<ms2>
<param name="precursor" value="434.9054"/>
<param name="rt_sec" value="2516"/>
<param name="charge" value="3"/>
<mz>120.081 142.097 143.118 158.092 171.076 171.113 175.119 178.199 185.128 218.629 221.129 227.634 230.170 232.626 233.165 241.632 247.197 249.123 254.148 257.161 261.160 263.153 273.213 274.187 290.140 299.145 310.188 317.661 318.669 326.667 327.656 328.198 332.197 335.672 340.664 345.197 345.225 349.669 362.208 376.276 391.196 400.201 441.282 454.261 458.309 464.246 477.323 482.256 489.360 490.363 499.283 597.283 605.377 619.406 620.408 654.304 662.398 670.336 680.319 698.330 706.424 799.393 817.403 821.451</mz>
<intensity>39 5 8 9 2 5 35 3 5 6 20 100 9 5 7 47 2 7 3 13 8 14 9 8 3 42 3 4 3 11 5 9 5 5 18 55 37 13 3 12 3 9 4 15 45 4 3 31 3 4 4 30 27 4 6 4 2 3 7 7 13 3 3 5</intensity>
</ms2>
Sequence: [TMT6plex]-DHDTFLAVR [99%]
PTMs: a TMT 6/10/11-plex tag on the N-terminus
Elemental formula: C55[13C]4H92N15[15N]O17
Bond coverage: 8 of 8
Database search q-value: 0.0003
Source protein: Vesicular integral-membrane protein VIP36 (Lman2, Q9DBH5)
Order not shown by the fragments: none
Ions assigned:
120.081  Imm-F
143.118  int(AV-CO)
158.092  y1-NH3
171.113  int(AV)
175.119  y1
185.128  int(LA)
221.129  int(TF-CO)
230.170  whole tag
232.626  b2-H2O^2+
233.165  int(FL-CO)
241.632  b2^2+
249.123  int(TF)
257.161  y2-NH3
261.160  int(FL)
274.187  y2
290.140  b3-H2O^2+
299.145  b3^2+
328.198  y3-NH3
332.197  int(FLA)
340.664  b4-H2O^2+
345.197  b1
345.225  y3
349.669  b4^2+
362.208  int(TFL)
441.282  y4-NH3
454.261  a2
458.309  y4
464.246  b2-H2O
482.256  b2
597.283  b3
605.377  y5
670.336  a4
680.319  b4-H2O
698.330  b4
706.424  y6
821.451  y7

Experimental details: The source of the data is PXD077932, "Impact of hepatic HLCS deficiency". Species: Mus musculus. Sample details: run type: fraction series; material: liver; genotype: Hlcs floxed; time: 24 h fasted; tmt mix: eGFP-injected control and iCre-injected Hlcs liver knockout; fraction: 17. Proteins were subjected to digestion with trypsin. The spectra come from Orbitrap Fusion Lumos, and fragmentation was by HCD.